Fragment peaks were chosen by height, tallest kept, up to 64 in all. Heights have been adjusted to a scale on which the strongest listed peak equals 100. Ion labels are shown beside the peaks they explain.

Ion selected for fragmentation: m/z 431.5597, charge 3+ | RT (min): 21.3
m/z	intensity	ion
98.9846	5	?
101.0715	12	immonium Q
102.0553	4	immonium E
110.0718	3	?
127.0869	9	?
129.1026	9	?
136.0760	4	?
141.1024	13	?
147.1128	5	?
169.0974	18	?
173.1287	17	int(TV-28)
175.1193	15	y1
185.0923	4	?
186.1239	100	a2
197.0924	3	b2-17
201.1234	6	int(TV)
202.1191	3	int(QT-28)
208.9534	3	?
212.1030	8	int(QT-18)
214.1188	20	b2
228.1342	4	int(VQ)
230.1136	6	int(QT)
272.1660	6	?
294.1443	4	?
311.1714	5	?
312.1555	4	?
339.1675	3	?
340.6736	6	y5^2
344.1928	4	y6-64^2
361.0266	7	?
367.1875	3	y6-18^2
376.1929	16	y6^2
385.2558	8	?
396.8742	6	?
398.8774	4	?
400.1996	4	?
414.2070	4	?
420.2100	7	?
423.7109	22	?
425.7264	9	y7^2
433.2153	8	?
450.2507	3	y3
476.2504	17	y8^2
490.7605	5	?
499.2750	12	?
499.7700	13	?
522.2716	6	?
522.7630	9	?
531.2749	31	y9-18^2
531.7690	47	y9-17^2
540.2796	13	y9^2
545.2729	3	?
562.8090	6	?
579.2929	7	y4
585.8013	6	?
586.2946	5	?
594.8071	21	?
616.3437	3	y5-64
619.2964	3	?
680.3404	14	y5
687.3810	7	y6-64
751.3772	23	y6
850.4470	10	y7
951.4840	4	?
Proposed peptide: NVQTVATEM[+15.9949]KR [99%]
Modifications: oxidation on M9
Chemical formula: C52H93N17O19S
Monoisotopic mass: 1291.6554 Da
Cleavages seen: 8 of 10
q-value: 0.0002
Measured neutral mass: 1291.657 Da
Residues the ladder does not order: N1-V2, M9-K10

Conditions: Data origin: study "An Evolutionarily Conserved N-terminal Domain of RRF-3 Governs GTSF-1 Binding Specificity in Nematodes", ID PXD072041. Organisms in this study: Caenorhabditis briggsae and Pristionchus pacificus. Recorded for this sample: material: whole animals (gravid adults); genotype: wild type; treatment: IgG control (rabbit IgG); time: adult; extract: immunoprecipitation. The protease here was trypsin. The instrument was Q Exactive Plus, and the fragmentation method was HCD.